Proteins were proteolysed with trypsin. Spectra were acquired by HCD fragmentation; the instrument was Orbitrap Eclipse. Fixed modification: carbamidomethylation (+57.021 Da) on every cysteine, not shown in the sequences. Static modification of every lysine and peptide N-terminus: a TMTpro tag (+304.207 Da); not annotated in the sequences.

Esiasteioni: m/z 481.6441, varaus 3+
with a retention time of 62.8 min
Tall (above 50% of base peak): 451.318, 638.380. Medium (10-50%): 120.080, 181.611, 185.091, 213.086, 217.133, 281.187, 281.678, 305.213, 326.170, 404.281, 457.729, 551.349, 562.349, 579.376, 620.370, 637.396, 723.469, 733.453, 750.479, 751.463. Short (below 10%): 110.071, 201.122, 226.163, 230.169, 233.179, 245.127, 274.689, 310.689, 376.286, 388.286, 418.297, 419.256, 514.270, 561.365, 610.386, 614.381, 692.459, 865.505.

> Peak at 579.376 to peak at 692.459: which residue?
Delta = 113.083; match: leucine or isoleucine (L/I) (residue mass 113.084).

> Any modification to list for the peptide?
None.

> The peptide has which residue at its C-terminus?
K, that is, lysine.

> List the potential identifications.
1) VFSLLQK [0.99]

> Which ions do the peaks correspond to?
120.080: imm(F), 201.122: int(SL), 226.163: y1++, 281.678: y2-NH3++, 305.213: tag ion, 376.286: a1, 404.281: b1, 451.318: y1, 551.349: b2, 561.365: y2-H2O, 562.349: y2-NH3, 579.376: y2, 610.386: a3, 620.370: b3-H2O, 638.380: b3, 692.459: y3, 723.469: a4, 733.453: b4-H2O, 751.463: b4

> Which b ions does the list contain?
b1, b2, b3 and b4.

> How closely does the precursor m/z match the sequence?
theoretical_mz=481.6457; error=-3.4 ppm.